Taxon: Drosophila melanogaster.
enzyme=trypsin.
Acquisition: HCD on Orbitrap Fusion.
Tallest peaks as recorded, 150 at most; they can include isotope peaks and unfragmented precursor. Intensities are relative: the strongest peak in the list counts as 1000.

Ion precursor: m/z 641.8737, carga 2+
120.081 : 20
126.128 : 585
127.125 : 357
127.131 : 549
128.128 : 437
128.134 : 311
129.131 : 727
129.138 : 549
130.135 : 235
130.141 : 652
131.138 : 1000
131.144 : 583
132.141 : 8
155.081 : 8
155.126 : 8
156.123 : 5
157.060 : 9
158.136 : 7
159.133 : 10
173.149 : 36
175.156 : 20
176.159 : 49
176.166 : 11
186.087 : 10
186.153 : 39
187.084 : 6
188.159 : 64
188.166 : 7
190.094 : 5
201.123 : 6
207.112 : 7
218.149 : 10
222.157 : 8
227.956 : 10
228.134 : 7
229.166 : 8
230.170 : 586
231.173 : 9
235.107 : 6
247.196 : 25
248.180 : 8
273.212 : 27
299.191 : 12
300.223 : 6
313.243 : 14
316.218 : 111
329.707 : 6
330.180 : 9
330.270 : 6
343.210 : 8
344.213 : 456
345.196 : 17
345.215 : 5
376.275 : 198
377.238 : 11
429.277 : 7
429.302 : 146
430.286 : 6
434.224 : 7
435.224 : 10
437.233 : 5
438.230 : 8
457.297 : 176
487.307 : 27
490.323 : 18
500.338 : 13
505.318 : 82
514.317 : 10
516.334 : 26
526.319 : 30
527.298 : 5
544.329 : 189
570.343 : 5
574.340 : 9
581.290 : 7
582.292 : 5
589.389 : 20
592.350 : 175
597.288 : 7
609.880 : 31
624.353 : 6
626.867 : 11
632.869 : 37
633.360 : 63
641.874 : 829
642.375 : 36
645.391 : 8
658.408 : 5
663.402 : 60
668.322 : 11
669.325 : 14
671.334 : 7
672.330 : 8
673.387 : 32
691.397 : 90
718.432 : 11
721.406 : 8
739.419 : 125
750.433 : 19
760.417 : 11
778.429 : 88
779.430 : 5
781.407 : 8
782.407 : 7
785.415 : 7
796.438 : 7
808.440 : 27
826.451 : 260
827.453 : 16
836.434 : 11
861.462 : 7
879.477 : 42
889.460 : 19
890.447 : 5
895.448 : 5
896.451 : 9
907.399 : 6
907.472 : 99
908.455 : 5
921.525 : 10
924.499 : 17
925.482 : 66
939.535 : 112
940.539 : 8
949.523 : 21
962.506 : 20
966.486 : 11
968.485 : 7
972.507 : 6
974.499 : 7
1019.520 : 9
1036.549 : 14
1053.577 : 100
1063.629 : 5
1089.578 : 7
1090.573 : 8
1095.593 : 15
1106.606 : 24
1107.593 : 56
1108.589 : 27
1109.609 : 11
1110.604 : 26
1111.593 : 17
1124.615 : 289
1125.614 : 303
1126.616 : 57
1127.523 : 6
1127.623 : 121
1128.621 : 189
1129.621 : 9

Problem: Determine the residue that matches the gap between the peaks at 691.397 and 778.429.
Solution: They sit 87.032 apart, and that matches serine (S) (residue mass 87.032).

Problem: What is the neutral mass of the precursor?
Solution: It comes to 1281.733 Da, via (m/z − 1.00728) × 2.

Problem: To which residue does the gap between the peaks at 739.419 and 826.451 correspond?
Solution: With a residue mass of 87.032, serine (S) matches the gap of 87.032.

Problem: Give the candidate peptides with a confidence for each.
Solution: [TMT6plex]-NISFSEK[TMT6plex]
Probability correct: 99%

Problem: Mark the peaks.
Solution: y1 (376.275), y2 (505.318), y3 (592.350), y4 (739.419), y5 (826.451), y6 (939.535), b1 (344.213), b2 (457.297), b3 (544.329), b4 (691.397), b5 (778.429), b6 (907.472), y2-H2O (487.307), y3-H2O (574.340), y4-H2O (721.406), y5-H2O (808.440), y6-H2O (921.525), b3-H2O (526.319), b3-NH3 (527.298), b4-H2O (673.387), b5-H2O (760.417), b6-H2O (889.460), b6-NH3 (890.447), a1 (316.218), a2 (429.302), a3 (516.334), a4 (663.402), a5 (750.433), a6 (879.477), parent-H2O^2 (632.869), parent-NH3^2 (633.360), parent^2 (641.874), internal IS (201.123), internal SF-CO (207.112), internal SF (235.107), internal ISFS (435.224), immonium F (120.081), intact tag (230.170), reporter (126.128), reporter (127.125), reporter (127.131), reporter (128.128), reporter (128.134), reporter (129.131), reporter (129.138), reporter (130.135), reporter (130.141), reporter (131.138), reporter (131.144), reporter isotope (132.141), intact tag isotope (231.173), b1 isotope (345.215), parent^2 isotope (642.375), b5 isotope (779.430), y5 isotope (827.453), y6 isotope (940.539)